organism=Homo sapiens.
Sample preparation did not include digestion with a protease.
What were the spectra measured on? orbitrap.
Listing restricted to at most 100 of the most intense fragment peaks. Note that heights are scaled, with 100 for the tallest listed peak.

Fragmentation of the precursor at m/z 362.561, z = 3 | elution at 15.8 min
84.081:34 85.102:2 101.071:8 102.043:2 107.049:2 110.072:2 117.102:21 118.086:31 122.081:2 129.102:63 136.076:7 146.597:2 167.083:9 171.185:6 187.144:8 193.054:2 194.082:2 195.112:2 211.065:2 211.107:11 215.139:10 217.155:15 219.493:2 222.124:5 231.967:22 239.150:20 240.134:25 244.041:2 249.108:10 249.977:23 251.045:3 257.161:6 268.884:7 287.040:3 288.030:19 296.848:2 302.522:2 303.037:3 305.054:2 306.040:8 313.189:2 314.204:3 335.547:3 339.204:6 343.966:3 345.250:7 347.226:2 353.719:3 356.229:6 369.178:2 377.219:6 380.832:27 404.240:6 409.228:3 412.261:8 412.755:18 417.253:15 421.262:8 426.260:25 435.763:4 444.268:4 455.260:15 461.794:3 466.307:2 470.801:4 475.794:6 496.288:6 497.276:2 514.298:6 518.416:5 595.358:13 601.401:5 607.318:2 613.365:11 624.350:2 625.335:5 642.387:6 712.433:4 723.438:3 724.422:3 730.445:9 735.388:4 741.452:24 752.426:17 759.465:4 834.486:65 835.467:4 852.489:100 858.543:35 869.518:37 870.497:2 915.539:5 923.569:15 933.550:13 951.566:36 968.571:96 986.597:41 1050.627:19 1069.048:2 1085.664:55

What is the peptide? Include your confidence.
VQKEKQKVV (prob. 99%)

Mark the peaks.
b_7-NH3 852.489 | parent 1085.664 | y_8 986.597 | b_7 869.518 | b_8-NH3 951.566 | y_7 858.543 | Imm-K-NH3 84.081 | y_1 118.086 | b_7-H2O(2+) 426.260 | y_2 217.155 | b_5-H2O 595.358 | b_5 613.365 | b_2-NH3 211.107 | y_6 730.445 | Imm-Q 101.071 | y_7-NH3(2+) 421.262 | y_3 345.250 | int(QKEK) 514.298 | b_3 356.229 | b_8-H2O(2+) 475.794 | b_3-NH3 339.204 | int(QK) 257.161 | y_5 601.401 | y_6-H2O 712.433

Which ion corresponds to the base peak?
m/z 852.489 is due to b_7-NH3, that is, the first 7 residues (VQKEKQK), charge 1+ after loss of ammonia.